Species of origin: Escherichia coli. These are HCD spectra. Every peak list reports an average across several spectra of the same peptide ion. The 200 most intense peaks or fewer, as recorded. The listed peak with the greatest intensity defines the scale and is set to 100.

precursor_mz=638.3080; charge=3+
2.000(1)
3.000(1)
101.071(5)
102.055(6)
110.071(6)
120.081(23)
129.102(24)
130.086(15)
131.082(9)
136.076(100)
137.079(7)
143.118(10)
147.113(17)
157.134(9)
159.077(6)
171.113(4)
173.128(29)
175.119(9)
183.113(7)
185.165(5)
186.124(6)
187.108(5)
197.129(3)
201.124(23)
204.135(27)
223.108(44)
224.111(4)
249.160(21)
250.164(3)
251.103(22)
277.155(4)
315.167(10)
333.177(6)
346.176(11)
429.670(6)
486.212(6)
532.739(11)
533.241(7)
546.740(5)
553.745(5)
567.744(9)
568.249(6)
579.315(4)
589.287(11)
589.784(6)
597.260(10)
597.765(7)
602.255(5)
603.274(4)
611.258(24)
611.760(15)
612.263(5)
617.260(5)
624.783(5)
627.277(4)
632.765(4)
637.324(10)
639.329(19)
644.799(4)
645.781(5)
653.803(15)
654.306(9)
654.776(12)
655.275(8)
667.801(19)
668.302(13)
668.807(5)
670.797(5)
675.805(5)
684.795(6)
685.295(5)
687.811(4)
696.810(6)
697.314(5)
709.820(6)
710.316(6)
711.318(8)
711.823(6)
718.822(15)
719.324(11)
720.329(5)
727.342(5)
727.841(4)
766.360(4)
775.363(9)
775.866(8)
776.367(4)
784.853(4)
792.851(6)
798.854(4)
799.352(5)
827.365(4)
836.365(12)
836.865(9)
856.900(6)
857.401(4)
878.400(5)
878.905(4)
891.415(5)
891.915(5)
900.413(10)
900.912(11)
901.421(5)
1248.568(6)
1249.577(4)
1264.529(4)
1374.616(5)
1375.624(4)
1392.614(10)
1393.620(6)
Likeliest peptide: ISYISTGGGAFLEFVEGK, carrying a potassium ion in place of a proton (+37.956 Da) at an undetermined site
Confidence: 99%
Other candidates: none
From protein: Phosphoglycerate kinase (pgk, P0A799) | Protein positions: 356-373
Peak labels:
Imm-E	102.055
Imm-F	120.081
y1-H2O	129.102
y1-NH3	130.086
int(TG-CO)	131.082
Imm-Y	136.076
Imm-Y 13C	137.079
y1	147.113
int(TG)	159.077
a2	173.128
b2-H2O	183.113
y2-H2O	186.124
y2-NH3	187.108
b2	201.124
y2	204.135
int(SY-CO)	223.108
int(SY-CO) 13C	224.111
int(YI-CO)	249.160
int(YI-CO) 13C	250.164
int(SY)	251.103
int(YI)	277.155
y3-H2O	315.167
y3	333.177
b3-H2O	346.176
y5	579.315
y12++	624.783
y14-H2O++	709.820
y14-H2O++ 13C	710.316
y14++	718.822
y14++ 13C	719.324
y15-H2O++	766.360
y15++	775.363
y15++ 13C	775.866
y15++ 13C2	776.367
y16++	856.900
y16++ 13C	857.401
y17-H2O++	891.415
y17-H2O++ 13C	891.915
y17++	900.413
y17++ 13C	900.912
y17++ 13C2	901.421
y12	1248.568
y12 13C	1249.577